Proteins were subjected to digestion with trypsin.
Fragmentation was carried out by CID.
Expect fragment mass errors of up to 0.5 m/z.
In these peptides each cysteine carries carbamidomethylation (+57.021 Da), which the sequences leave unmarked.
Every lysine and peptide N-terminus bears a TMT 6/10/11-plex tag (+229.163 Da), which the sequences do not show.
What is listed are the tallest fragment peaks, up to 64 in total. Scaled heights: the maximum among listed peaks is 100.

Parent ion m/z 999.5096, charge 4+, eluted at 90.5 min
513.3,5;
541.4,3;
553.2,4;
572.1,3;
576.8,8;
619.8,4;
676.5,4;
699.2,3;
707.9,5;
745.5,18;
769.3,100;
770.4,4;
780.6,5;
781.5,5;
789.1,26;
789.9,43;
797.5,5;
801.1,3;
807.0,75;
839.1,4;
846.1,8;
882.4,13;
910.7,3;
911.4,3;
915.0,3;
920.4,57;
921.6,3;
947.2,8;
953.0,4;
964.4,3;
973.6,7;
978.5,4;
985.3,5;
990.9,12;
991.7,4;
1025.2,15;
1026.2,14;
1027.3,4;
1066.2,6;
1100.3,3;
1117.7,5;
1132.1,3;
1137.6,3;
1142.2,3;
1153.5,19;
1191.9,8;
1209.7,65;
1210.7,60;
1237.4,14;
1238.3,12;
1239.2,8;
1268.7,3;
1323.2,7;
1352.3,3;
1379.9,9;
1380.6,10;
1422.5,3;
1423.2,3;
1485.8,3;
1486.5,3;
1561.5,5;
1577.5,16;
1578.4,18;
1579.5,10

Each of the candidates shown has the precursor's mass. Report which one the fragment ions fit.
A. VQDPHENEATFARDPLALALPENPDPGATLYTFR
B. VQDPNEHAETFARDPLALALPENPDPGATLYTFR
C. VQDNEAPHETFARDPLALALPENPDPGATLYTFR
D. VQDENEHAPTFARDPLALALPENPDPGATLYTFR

Answer: D
Count the b and y ions that match: 30 for A, 30 for B, 30 for C and 33 for D.

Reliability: 99%
Peak labels:
y5: 699.2
y11: 1237.4
y14: 1577.5
y14 2+: 789.1
y15 2+: 846.1
y18 2+: 973.6
b3: 572.1
b8 2+: 576.8
b14 2+: 920.4
b18 3+: 745.5
b19 2+: 1153.5
b19 3+: 769.3
b20 2+: 1209.7
b20 3+: 807.0
b23 2+: 1379.9
b25 2+: 1485.8
b25 3+: 990.9
y24 3+ or b22 3+: 882.4
y9 or b16 2+: 1025.2
y11 13C: 1238.3
y14 13C: 1578.4